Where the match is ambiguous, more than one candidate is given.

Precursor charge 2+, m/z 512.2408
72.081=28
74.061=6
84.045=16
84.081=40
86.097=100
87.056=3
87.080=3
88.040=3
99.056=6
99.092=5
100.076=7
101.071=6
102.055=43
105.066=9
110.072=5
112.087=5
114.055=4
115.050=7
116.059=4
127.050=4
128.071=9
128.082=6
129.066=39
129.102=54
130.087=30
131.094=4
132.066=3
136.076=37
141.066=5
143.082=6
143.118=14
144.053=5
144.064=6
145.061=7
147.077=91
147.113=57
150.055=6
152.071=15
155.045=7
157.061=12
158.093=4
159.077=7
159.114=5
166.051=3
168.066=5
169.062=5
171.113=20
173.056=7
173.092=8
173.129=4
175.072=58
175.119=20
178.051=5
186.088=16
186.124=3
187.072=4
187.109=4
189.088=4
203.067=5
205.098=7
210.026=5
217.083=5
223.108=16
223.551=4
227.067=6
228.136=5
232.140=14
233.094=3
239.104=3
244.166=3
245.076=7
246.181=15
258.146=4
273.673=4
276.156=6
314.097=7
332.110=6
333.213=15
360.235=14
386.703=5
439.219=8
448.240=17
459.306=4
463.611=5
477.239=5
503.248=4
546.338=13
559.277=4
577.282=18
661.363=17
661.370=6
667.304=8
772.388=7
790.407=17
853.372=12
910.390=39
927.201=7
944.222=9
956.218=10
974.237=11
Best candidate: LGGENNYEK [almost certain, 99%]
Modified residues: none
Chemical formula: C43H66N12O17
Precursor mass error: +0.2 ppm
Share of listed intensity explained: 39%
Bonds covered: 7 of 8
Species: Saccharomyces cerevisiae
Neutral mass: 1022.467 Da
Stretches of unproven order: none
Fragment ions:
y1	147.11
y2	276.16
y3	439.22
y5	667.30
y7	853.37
y8	910.39
b2	171.11
b3	228.14
y1-18	129.10
y1-17	130.09
y2-18	258.15
a2	143.12
immonium E-18	84.05
immonium K-17	84.08
immonium L/I	86.10
immonium N	87.06
immonium E	102.06
immonium Y	136.08

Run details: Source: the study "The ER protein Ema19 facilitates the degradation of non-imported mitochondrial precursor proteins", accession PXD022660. Species listed for the study: Chlamydomonas reinhardtii and Saccharomyces cerevisiae. Experimental condition: material: cell lysate; medium: full medium with 2% glucose; extract: GFP-Trap co-immunoprecipitation, on-bead tryptic digest. Proteins were cut into peptides with trypsin. Instrument used: Q Exactive HF. Multiply charged fragments may be listed at their singly charged m/z, since the data were charge-deconvoluted.